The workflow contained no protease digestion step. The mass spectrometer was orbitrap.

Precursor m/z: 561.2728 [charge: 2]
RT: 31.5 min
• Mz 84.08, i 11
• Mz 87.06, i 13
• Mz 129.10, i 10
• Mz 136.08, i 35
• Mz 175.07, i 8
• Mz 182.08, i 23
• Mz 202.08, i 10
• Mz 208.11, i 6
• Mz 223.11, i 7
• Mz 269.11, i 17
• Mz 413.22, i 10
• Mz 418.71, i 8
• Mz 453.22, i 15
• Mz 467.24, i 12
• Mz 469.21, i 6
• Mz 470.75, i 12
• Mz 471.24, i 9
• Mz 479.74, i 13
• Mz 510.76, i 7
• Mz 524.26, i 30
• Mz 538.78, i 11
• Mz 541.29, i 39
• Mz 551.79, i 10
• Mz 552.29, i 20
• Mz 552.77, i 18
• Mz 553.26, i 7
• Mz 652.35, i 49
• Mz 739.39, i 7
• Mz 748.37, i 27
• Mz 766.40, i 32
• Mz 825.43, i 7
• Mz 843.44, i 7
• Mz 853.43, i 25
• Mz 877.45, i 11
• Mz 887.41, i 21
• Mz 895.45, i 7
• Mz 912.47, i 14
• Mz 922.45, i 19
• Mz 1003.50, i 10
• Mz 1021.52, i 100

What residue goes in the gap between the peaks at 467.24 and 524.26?
Gap 57.02: glycine (G), residue mass 57.02.

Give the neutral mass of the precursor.
Evaluating 2 × (m/z − 1.00728) gives 1120.531 Da.

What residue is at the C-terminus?
That is tyrosine (Y).

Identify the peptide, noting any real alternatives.
RFYGKNSSY
Assignment confidence: 99%

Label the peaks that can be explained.
mz,ion
84.08,K-NH3 immonium
87.06,N immonium
136.08,Y immonium
182.08,y1
269.11,y2
418.71,b7-NH3^2
467.24,b3
524.26,b4
652.35,b5
766.40,b6
825.43,a7
853.43,b7
922.45,b8-H2O

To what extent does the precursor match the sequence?
The deviation from the calculated m/z of 561.2724 is +0.8 ppm.

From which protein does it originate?
Ras GTPase-activating protein-binding protein 1 (G3BP1, Q13283), residues 32 to 40.

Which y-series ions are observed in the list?
y1 and y2.

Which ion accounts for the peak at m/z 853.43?
The ion b7 gives the peak at m/z 853.43; it corresponds to the first 7 residues (RFYGKNS), charge 1+.